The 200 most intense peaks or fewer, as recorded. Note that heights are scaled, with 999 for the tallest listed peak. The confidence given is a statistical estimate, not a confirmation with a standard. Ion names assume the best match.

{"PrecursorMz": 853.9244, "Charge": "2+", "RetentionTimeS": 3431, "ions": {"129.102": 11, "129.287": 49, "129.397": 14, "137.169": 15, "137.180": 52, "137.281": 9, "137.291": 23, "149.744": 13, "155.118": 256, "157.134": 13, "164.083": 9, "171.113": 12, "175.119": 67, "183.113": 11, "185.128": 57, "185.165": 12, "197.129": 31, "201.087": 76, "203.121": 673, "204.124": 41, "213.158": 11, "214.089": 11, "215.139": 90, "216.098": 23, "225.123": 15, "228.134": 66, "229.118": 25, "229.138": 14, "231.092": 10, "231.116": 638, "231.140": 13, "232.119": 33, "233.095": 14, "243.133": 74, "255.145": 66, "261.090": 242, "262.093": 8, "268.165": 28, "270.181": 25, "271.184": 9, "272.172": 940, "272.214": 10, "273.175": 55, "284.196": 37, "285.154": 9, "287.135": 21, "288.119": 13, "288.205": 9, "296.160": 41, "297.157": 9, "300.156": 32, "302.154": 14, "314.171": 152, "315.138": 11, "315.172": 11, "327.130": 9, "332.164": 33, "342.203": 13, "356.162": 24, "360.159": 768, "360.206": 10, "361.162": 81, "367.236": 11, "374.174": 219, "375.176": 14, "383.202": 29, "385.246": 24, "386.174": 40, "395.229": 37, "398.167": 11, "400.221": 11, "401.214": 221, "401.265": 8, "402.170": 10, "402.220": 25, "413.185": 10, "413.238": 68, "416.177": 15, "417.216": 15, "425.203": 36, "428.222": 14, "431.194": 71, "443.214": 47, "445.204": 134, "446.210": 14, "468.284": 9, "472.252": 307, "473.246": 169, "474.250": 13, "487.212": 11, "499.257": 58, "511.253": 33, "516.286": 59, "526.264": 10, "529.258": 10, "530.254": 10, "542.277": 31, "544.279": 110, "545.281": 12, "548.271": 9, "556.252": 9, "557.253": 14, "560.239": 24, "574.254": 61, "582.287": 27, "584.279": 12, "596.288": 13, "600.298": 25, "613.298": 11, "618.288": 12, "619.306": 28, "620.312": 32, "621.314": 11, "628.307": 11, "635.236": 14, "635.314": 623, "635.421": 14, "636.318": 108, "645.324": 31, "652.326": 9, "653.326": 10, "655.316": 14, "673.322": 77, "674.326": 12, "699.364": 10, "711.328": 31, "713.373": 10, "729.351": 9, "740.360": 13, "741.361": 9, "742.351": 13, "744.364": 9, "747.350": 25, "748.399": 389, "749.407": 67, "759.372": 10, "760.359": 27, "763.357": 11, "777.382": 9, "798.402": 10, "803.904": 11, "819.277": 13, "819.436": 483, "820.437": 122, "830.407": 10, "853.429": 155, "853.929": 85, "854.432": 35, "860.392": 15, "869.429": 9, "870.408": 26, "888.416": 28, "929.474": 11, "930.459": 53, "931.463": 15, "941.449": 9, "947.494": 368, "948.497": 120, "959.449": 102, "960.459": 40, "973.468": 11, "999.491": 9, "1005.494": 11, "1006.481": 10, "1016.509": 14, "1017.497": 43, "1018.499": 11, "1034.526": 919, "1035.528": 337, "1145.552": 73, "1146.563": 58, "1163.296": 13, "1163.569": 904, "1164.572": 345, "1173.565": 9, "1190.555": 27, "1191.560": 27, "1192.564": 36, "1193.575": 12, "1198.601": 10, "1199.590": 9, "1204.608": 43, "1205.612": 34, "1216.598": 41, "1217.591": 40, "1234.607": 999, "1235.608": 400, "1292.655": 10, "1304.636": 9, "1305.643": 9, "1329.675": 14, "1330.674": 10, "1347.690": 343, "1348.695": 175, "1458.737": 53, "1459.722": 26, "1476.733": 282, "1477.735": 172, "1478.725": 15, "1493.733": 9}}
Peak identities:
1234.61 y11
272.17 y2
1034.53 y9
1163.57 y10
360.16 b3
203.12 a2
231.12 b2
635.31 y5
819.44 y7
1235.61 y11 isotope
748.40 y6
947.49 y8
1164.57 y10 isotope
1347.69 y12
1035.53 y9 isotope
472.25 y4
1476.73 y13
261.09 int(ME)
401.21 y3
374.17 int(MEL)
1348.70 y12 isotope
1477.74 y13 isotope
473.25 b4
314.17 int(ELA)
820.44 y7 isotope
948.50 y8 isotope
544.28 b5
636.32 y5 isotope
959.45 b9
215.14 int(EL-CO)
853.93 p 2+
361.16 b3 isotope
673.32 b6
201.09 int(AE)
243.13 int(EL)
1145.55 y10-H2O
749.41 y6 isotope
175.12 y1
255.15 y2-NH3
516.29 a5
1146.56 y10-H2O isotope
185.13 int(LA)
273.18 y2 isotope
930.46 y8-NH3
443.21 int(ELAE)
1017.50 y9-NH3
1216.60 y11-H2O
296.16 int(ELA-H2O)
204.12 a2 isotope
960.46 b9 isotope
854.43 p 2+ isotope
232.12 b2 isotope
332.16 a3
645.32 a6
383.20 y3-H2O
888.42 b8
582.29 y10 2+
760.36 b7
870.41 b8-H2O
402.22 y3 isotope
356.16 int(MEL-H2O)
216.10 int(SQ)
287.14 int(SQA)
225.12 int(EL-H2O)
416.18 int(AESQ)
931.46 y8-NH3 isotope
375.18 int(MEL) isotope
1329.68 y12-H2O
1016.51 y9-H2O
655.32 b6-H2O
233.10 int(ME-CO)
474.25 b4 isotope
742.35 b7-H2O
157.13 int(LA-CO)
288.12 int(AES)
545.28 b5 isotope
618.29 y5-NH3
674.33 b6 isotope
400.22 int(SQAL)
315.17 int(ELA) isotope
1018.50 y9-NH3 isotope
1330.67 y12-H2O isotope
526.26 b5-H2O
262.09 int(ME) isotope
Sequence: VMELAESQALYAEPR
Chance of being right: 99%
Chemical formula: C74H119N19O25S
Calculated monoisotopic mass: 1705.8345 Da
Error: -0.2 ppm
Intensity explained: 83%
Bond coverage: 13 of 14
Protein: Oligopeptide/dipeptide ABC transporter, ATPase subunit (Pden_1324, A1B1N5)
Location: 238-252
Protein's organism: Paracoccus denitrificans

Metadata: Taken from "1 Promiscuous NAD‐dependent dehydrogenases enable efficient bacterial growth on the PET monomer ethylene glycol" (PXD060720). The sample originates from Paracoccus denitrificans SD1. Sample conditions: material: cells. Peptides were generated by digestion with trypsin. How were the spectra acquired? On Orbitrap Exploris 480, using HCD.